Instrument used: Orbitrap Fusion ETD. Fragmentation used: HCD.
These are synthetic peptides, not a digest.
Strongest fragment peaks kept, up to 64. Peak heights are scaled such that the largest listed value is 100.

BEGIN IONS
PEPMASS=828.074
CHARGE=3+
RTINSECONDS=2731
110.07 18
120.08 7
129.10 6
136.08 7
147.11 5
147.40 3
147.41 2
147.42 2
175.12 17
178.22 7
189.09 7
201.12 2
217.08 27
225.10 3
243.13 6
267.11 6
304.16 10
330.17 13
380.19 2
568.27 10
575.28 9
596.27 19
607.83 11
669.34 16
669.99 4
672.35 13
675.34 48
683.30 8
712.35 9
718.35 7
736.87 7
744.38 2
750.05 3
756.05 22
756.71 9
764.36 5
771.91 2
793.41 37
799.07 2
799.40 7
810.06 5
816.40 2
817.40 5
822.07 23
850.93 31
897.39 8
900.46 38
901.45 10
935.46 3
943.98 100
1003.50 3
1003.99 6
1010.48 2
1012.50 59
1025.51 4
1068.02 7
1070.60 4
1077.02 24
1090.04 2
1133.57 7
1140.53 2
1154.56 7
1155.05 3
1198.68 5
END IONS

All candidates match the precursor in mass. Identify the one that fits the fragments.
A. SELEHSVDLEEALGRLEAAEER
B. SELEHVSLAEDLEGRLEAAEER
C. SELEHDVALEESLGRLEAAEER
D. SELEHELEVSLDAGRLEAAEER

A fits best. The matched b and y ions number 22 for A, 15 for B, 14 for C and 14 for D.

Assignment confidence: almost certain
Fragment matches:
* 175.12 = y1
* 304.16 = y2
* 575.28 = y5
* 817.40 = y7
* 607.83 = y11++
* 672.35 = y12++
* 736.87 = y13++
* 793.41 = y14++
* 850.93 = y15++
* 900.46 = y16++
* 943.98 = y17++
* 1012.50 = y18++
* 1077.02 = y19++
* 718.35 = y19+++
* 1133.57 = y20++
* 756.05 = y20+++
* 799.07 = y21+++
* 217.08 = b2
* 330.17 = b3
* 596.27 = b5
* 683.30 = b6
* 897.39 = b8
* 1010.48 = b9
* 1025.51 = b19++
* 1090.04 = b20++
* 799.40 = y7-H2O
* 935.46 = y17-NH3++
* 1003.50 = y18-H2O++
* 1003.99 = y18-NH3++
* 1068.02 = y19-H2O++
* 764.36 = b7-H2O
* 189.09 = a2
* 568.27 = a5
* 822.07 = parent-H2O+++
* 225.10 = internal-HS
* 243.13 = internal-EL
* 267.11 = internal-EH
* 380.19 = internal-LEH
* 110.07 = imm(H)